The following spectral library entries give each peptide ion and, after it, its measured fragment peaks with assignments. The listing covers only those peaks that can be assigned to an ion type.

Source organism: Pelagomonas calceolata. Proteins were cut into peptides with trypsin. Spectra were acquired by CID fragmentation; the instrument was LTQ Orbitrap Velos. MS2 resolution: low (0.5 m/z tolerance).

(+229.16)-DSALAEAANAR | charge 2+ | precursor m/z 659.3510
345.18 40 b1
404.25 12 a2
432.26 26 b2
475.31 14 a3
502.30 100 y5
616.38 66 b4
617.40 19 b4+i
631.40 23 y6
687.42 50 b5
688.43 20 b5+i
702.40 37 y7
703.54 12 y7+i
815.48 27 y8
816.48 88 b6
817.51 29 b6+i
886.48 19 y9
887.49 43 b7
888.62 15 b7+i
958.54 13 b8
973.52 50 y10
974.50 31 y10+i
1072.66 12 b9
Certainty: confident, 99%

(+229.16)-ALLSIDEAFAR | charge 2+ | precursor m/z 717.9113
273.28 11 a1
301.18 31 b1
386.29 8 a2
414.26 36 b2
415.20 7 b2+i
464.29 38 y4
465.26 7 y4+i
499.42 7 a3
527.42 35 b3
528.42 11 b3+i
575.31 10 y5-18
593.30 100 y5
594.32 31 y5+i
596.44 14 b4-18
614.43 24 b4
615.61 7 b4+i
727.60 13 b5
821.53 9 y7
842.59 83 b6
843.55 36 b6+i
908.53 33 y8
909.56 13 y8+i
971.64 27 b7
972.65 8 b7+i
1021.65 23 y9
1022.84 11 y9+i
1042.65 16 b8
1043.64 8 b8+i
1134.78 26 y10
1135.72 14 y10+i
1189.85 9 b9
Certainty: confident, 99%

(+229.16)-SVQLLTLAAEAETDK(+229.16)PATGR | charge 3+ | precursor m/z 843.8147
429.77 100 y6^2
501.21 20 y5
537.95 17 y8^2
544.28 20 b3
638.00 24 y10^2
657.44 23 b4
702.44 10 y11^2
770.49 12 b5
773.74 10 y13^2
853.56 10 b6-18
858.57 19 y6
859.57 8 y6+i
871.57 13 b6
880.92 8 y15^2
936.95 8 y16^2
966.60 8 b7-18
984.79 10 y17-18^2 or b7
1055.72 8 b8
1057.62 15 y18^2 or y8-17
1178.04 10 b19^2
1255.68 8 b10
1274.82 7 y10
1671.88 17 b14
1672.92 14 b14+i
Certainty: confident, 99%

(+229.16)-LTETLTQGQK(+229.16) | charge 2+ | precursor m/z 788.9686
315.19 26 a1
343.19 47 b1
376.20 66 y1
444.21 32 b2
504.42 21 y2
545.30 22 a3
561.32 100 y3
573.30 92 b3
656.32 46 b4-18
672.36 31 y4-17
674.44 73 b4
675.39 31 b4+i
689.39 49 y4
888.51 28 b6
903.55 35 y6
904.54 24 y6+i
998.62 25 b7-18
1004.55 68 y7
1005.62 32 y7+i
1016.59 24 b7
1133.70 23 y8
1234.66 53 y9
1235.70 40 y9+i
Certainty: confident, 99%

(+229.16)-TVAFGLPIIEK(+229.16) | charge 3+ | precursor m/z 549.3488
309.73 3 y3^2
376.32 49 y1
377.31 7 y1+i
405.83 5 y5-18^2
409.80 8 b6^2
414.93 100 y5^2
458.49 21 b7^2
462.56 17 y6-18^2
505.37 32 y2
506.38 5 y2+i
514.85 26 b8^2
571.62 25 b9^2
618.51 21 y3
619.50 6 y3+i
635.97 8 b10^2
705.50 11 b5
818.59 55 b6
819.56 14 b6+i
828.63 9 y5
1028.72 4 b8
Certainty: confident, 99%

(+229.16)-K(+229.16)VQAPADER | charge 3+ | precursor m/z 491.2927
175.04 4 y1
286.14 3 y2-18
304.13 34 y2
407.89 4 b3^2
527.47 2 b6^2
584.98 100 b7^2
649.34 3 b8^2
Certainty: confident, 98%